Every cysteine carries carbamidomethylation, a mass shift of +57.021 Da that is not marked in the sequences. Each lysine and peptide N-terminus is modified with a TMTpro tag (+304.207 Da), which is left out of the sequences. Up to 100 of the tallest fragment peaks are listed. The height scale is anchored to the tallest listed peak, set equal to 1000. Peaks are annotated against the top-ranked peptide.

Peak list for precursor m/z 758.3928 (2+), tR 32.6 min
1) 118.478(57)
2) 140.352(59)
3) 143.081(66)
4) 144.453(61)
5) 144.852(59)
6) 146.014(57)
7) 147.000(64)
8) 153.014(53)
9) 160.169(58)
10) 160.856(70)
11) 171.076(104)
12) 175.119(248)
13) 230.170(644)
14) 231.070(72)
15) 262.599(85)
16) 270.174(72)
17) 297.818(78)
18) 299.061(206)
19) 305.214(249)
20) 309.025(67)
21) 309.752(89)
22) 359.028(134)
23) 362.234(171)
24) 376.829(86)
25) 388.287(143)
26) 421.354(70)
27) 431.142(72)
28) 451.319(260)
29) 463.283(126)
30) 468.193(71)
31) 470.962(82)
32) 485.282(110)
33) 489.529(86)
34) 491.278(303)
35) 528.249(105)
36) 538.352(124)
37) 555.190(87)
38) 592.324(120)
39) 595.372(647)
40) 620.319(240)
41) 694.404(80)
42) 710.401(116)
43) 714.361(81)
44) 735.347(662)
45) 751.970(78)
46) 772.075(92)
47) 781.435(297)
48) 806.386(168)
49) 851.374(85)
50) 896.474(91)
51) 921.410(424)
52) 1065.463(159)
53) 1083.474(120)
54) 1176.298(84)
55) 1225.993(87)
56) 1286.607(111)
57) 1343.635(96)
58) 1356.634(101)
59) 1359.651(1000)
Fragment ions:
mz,ion
451.319,y1 +K
538.352,y2 +S
595.372,y3 +G
710.401,y4 +D
781.435,y5 +A
362.234,b1 +G
491.278,b2 +E
620.319,b3 +E
735.347,b4 +D
806.386,b5 +A
921.410,b6 +D
1065.463,b8 +GS
463.283,a2
592.324,a3
431.142,internal-EDAD
305.214,intact tag
Candidates:
- GEEDADGSK [0.99]
Modifications: only the fixed ones; Chemical formula: C50[13C]14H104N12[15N]4O25; Calculated monoisotopic mass: 1514.7710 Da; Explained intensity: 44%; Bond coverage: 8 of 8; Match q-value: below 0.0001

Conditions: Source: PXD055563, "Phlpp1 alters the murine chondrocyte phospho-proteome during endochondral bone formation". Species sampled: Mus musculus. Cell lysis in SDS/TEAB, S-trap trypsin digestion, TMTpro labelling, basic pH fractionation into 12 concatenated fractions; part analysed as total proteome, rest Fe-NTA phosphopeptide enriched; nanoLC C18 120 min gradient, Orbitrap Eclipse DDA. The protein sample was treated with trypsin for digestion.